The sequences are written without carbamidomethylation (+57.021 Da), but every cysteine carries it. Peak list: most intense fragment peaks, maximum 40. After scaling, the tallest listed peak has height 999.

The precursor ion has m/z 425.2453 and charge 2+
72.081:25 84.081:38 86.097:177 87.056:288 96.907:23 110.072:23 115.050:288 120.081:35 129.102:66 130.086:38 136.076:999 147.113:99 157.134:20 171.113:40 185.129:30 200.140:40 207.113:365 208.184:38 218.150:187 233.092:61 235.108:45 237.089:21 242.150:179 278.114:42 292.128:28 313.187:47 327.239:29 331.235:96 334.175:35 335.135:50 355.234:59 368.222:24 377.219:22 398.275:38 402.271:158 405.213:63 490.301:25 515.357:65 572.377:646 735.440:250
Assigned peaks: imm. Y 136.076, y6 572.377, a1 87.056, b1 115.050, y7 735.440, y2 218.150, int(GLA) 242.150, imm. L/I 86.097, y4 402.271, y1 147.113, y3 331.235, y1-H2O 129.102, y5 515.357, int(YGLA) 405.213, int(GLAL) 355.234, b3 335.135, b2 278.114, int(GL) 171.113, y2-H2O 200.140, imm. K-NH3 84.081, y1-NH3 130.086, int(YGL) 334.175, int(LA) 185.129, y7^2 368.222, int(LA-CO) 157.134
Sequence: [+43.0058]-AYGLALAK
Reliability: highly likely, 85%
Mods: carbamylation on the N-terminus; Calculated mass: 848.4756 Da; Matched intensity: 83%; Bond coverage: 7 of 7; Source protein: Transketolase (Tkt, P50137); Position in protein: 320-327; Observed mass: 848.476 Da

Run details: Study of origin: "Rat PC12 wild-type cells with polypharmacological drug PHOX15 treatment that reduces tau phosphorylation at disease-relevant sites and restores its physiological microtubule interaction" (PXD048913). Sample origin: Rattus norvegicus. Peptides were produced with trypsin as the protease. The experiment used Q Exactive as its mass spectrometer.